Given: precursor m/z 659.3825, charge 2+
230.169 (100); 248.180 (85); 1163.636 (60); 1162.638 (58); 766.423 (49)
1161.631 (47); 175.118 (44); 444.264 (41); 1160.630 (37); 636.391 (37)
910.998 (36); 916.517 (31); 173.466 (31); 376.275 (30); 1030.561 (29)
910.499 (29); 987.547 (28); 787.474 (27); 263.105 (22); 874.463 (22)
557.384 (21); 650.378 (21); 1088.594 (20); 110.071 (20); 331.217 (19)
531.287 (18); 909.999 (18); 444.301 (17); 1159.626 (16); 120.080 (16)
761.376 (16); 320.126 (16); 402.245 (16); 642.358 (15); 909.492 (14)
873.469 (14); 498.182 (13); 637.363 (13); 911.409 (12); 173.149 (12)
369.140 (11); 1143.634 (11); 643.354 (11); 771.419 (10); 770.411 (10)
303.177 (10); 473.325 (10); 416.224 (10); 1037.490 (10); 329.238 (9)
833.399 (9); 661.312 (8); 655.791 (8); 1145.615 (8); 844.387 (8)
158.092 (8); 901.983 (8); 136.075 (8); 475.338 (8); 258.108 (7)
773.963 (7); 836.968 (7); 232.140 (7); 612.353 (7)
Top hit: [+229.1629]-TLLTEENLR
Conf.: near certain, 99%
Molecular formula: C54[13C]4H101N14[15N]O19; Calculated mass: 1316.7503 Da; Mass error: +0.1 ppm; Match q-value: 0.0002; Protein: Uncharacterized protein (CTHT_0039820, G0S8P0); Residues: 97-105; Residues the ladder does not order: T4-E5
Labelled peaks:
230.169,intact tag
175.118,y1
916.517,b6
1030.561,b7
987.547,y8
787.474,b5
874.463,y7
557.384,b3
650.378,parent-H2O^2
331.217,b1
531.287,y4
444.301,b2
761.376,y6
402.245,y3
1143.634,b8
158.092,y1-NH3

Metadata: The sample is from Thermochaetoides thermophila. Peptides were generated by digestion with trypsin. Instrument and fragmentation method: Q Exactive Plus, HCD.